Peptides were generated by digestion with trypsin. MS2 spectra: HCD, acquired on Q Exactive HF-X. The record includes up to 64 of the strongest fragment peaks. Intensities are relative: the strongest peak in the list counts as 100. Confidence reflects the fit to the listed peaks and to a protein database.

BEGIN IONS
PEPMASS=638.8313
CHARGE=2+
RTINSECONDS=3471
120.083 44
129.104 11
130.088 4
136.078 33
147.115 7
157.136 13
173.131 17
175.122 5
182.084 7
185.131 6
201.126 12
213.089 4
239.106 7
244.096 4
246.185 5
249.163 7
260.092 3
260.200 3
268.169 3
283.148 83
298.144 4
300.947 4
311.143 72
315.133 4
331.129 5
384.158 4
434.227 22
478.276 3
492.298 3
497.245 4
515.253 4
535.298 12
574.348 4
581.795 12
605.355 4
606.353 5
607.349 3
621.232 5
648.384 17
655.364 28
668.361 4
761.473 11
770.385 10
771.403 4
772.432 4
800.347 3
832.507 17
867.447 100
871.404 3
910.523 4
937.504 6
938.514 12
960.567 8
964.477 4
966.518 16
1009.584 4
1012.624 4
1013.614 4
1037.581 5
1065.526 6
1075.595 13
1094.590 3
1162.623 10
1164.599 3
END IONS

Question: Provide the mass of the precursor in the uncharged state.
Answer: 1275.648 Da, obtained as 2 × (m/z − 1.00728).

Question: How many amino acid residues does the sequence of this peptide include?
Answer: Residues: 10.

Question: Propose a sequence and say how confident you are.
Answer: FYVPDYFIGR
Match confidence: 99%

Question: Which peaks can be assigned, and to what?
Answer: y1 175.122, y4 492.298, y5 655.364, y7 867.447, y7^2 434.227, y8 966.518, b2 311.143, a2 283.148, int(PD) 213.089, imm F 120.083, imm Y 136.078

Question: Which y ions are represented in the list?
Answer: y1, y4, y5, y7 and y8.

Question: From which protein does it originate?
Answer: LssY C-terminal domain-containing protein (MX635_05330, A0AAW8RDU1, Carnobacterium divergens), residues 67 to 76; number of other genes with the same peptide: 2.

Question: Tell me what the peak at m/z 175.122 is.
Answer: At m/z 175.122: y1, corresponding to the last residue (R), charge 1+.